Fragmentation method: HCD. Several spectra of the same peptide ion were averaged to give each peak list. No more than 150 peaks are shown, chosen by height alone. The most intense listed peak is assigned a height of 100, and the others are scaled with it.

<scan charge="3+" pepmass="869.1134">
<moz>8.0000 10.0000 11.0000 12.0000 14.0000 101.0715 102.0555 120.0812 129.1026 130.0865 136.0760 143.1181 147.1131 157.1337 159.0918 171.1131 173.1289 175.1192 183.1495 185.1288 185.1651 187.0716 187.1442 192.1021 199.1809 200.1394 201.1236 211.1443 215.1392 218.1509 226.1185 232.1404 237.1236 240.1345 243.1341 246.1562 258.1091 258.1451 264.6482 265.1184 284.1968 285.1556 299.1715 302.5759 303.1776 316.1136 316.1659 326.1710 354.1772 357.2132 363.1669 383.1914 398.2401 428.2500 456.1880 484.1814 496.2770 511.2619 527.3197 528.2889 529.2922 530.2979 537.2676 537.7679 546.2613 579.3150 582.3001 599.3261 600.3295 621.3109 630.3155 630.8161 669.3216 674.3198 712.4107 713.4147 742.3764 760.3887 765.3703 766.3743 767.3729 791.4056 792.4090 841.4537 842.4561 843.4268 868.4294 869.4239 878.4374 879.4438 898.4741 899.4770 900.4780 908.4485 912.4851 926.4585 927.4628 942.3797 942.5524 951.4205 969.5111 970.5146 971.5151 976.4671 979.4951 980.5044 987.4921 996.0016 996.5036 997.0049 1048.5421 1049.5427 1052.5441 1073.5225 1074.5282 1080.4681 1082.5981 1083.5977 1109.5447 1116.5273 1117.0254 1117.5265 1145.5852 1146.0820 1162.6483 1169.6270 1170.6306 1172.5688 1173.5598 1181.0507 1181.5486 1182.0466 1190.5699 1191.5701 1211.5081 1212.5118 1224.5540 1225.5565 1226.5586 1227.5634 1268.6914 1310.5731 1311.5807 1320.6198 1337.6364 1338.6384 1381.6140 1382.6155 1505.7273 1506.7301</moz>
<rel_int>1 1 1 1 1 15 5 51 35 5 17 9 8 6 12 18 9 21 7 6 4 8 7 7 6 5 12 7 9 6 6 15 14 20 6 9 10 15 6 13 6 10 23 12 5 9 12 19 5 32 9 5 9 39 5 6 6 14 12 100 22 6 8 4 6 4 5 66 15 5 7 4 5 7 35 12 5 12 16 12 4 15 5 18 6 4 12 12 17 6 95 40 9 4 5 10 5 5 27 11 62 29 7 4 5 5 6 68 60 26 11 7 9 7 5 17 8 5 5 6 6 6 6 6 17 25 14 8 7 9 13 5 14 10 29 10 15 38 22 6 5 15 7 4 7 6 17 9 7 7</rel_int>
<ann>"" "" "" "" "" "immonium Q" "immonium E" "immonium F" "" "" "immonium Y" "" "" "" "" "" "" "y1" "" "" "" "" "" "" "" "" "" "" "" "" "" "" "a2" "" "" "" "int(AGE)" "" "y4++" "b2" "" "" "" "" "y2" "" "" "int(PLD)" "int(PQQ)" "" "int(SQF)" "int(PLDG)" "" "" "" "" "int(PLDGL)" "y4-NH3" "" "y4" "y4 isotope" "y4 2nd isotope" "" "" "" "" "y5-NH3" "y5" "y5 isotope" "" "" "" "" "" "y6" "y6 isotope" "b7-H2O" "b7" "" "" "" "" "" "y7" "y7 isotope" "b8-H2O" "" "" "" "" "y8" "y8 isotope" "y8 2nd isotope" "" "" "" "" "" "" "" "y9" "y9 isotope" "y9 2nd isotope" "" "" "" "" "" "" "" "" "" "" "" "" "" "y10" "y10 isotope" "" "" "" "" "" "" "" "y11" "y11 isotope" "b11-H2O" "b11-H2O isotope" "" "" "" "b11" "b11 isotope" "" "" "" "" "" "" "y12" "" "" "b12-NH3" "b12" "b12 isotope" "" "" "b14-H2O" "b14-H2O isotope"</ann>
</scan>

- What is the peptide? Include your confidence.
  YTPLDGLTNSQFVSIAGEIAPQQR
Confidence: 0.99

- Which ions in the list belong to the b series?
  b2, b7, b11 and b12.